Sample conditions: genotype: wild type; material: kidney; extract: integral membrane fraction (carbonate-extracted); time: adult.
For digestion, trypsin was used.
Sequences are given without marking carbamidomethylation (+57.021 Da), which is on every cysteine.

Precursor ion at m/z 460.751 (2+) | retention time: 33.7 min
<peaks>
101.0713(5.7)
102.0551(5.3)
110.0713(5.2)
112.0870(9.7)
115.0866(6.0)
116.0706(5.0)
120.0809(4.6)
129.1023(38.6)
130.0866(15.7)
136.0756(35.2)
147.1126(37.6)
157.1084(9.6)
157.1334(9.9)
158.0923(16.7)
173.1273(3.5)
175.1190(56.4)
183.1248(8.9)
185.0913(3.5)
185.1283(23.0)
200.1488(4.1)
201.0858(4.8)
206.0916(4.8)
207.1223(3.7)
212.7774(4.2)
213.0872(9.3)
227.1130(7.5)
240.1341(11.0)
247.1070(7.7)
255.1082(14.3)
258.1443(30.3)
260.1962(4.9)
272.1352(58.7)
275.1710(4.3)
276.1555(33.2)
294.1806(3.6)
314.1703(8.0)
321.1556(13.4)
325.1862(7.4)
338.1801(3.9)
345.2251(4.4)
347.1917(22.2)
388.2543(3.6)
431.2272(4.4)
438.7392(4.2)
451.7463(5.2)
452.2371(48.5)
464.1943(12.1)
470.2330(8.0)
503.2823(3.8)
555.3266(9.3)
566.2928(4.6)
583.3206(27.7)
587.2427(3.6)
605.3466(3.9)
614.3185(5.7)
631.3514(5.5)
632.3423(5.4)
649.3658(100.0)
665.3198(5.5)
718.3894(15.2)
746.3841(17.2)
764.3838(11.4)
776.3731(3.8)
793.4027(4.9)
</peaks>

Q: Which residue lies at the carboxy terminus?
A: That is arginine (R).

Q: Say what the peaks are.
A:
| m/z | ion |
|---|---|
| 175.1190 | y1 |
| 338.1801 | y2 |
| 649.3658 | y5 |
| 325.1862 | y5++ |
| 764.3838 | y6 |
| 272.1352 | b2 |
| 470.2330 | b4 |
| 583.3206 | b5 |
| 746.3841 | b6 |
| 157.1084 | y1-H2O |
| 158.0923 | y1-NH3 |
| 321.1556 | y2-NH3 |
| 631.3514 | y5-H2O |
| 632.3423 | y5-NH3 |
| 255.1082 | b2-NH3 |
| 566.2928 | b5-NH3 |
| 555.3266 | a5 |
| 718.3894 | a6 |
| 451.7463 | p-H2O++ |
| 452.2371 | p-NH3++ |
| 185.0913 | int DP-CO |
| 213.0872 | int DP |
| 112.0870 | R-NH3 immonium |
| 136.0756 | Y immonium |

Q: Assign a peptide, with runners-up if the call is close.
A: RDPTLYR
Assignment confidence: 0.99